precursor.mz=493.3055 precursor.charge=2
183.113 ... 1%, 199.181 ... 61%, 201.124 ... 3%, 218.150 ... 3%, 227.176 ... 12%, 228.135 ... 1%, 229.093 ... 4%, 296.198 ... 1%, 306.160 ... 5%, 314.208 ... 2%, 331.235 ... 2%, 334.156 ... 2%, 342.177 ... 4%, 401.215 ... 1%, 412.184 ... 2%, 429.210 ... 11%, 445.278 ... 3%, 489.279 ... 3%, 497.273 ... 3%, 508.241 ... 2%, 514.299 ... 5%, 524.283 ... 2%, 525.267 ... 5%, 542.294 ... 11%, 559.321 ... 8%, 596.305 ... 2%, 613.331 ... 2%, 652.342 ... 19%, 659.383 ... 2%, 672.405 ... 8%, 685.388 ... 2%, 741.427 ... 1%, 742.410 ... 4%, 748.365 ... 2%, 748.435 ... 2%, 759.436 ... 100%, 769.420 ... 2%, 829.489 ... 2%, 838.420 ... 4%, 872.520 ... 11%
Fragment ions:
199.181,a2+
201.124,y2-NH3+
218.150,y2+
227.176,b2+
228.135,LN internal
229.093,NN internal
296.198,b3-H2O+
314.208,b3+
331.235,y3+
342.177,LNN internal
429.210,SLNN internal
445.278,y4+
542.294,y5-NH3+
559.321,y5+
672.405,y6+
741.427,y7-H2O+
742.410,y7-NH3+
759.436,y7+
872.520,y8+
Peptide: LISLNNIAK
Estimated confidence: 99%
Not ruled out: -
Theoretical neutral mass: 984.5968 Da
Precursor error: -0.3 ppm
Bond coverage: 7 of 8
From protein: U3 small nucleolar RNA-associated protein 10 (UTP10, P42945)
Location: 541-549
Observed mass: 984.596 Da
Order not fixed by the main ion series: A8-K9

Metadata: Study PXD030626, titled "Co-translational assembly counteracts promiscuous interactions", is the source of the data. This one is from Saccharomyces cerevisiae. Recorded for this sample: material: affinity pull-down eluate. The digestion used trypsin. Spectra from Orbitrap Fusion Lumos. Processing: isotope clusters collapsed and converted to charge 1; other peaks left as measured.